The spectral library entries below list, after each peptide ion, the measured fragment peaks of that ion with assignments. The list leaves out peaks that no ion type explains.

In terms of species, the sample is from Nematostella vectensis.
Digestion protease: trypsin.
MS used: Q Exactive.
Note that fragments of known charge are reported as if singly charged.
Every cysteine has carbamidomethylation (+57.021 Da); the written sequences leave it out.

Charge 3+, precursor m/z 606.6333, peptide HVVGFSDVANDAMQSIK
129.102 17 y_1-H2O
130.086 11 y_1-NH3
147.113 18 y_1
209.139 12 a_2
237.135 18 b_2
301.114 10 int AND
318.193 14 b_3-H2O
347.229 11 y_3
393.225 13 b_4
475.287 10 y_4
540.293 19 b_5
677.365 19 y_6
742.350 100 b_7
792.393 21 y_7
841.424 20 b_8
906.436 37 y_8
977.468 25 y_9
Confidence: secure, 99%

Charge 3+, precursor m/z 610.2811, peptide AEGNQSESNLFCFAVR
133.043 5 imm C(cam)
173.092 12 a_2
175.119 16 y_1
201.087 8 b_2
202.082 3 int SN
274.187 5 y_2
308.106 5 int FC
345.223 13 y_3
379.143 4 int CFA
400.197 2 y_6++
492.293 33 y_4
500.209 5 b_5
652.324 100 y_5
716.278 4 b_7
785.308 4 b_8-H2O
799.391 75 y_6
899.345 4 b_9-H2O
900.338 8 b_9-NH3
917.357 11 b_9
1030.439 5 b_10
Confidence: secure, 99%

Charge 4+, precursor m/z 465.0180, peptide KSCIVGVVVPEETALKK
129.102 21 y_1-H2O
130.086 5 y_1-NH3
147.113 7 y_1
157.097 5 int VG
171.149 11 int VV-CO
199.108 5 b_2-NH3
199.144 5 int VV
227.103 6 int PE
256.166 21 int VGV
356.145 5 int PEE
361.154 3 int SCI
376.164 4 b_3
461.253 6 a_4
489.248 21 b_4
528.230 4 int PEETA
588.314 4 b_5
641.313 4 int PEETAL
645.337 13 b_6
689.419 7 y_6
744.406 10 b_7
818.461 8 y_7
843.474 6 b_8
915.513 100 y_8
1014.584 12 y_9
Confidence: secure, 99%

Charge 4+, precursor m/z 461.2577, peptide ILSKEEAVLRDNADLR
173.129 7 int LS-CO
175.119 21 y_1
199.180 22 a_2
201.123 12 int LS
216.134 14 int SK
288.203 100 y_2
510.281 13 y_13+++
571.821 8 y_10++
576.981 10 y_15+++
692.345 8 y_12-NH3++
808.427 16 y_14++
972.519 7 y_8
1271.672 30 y_11
1400.711 93 y_12
1528.799 19 y_13
1615.839 32 y_14
Confidence: secure, 99%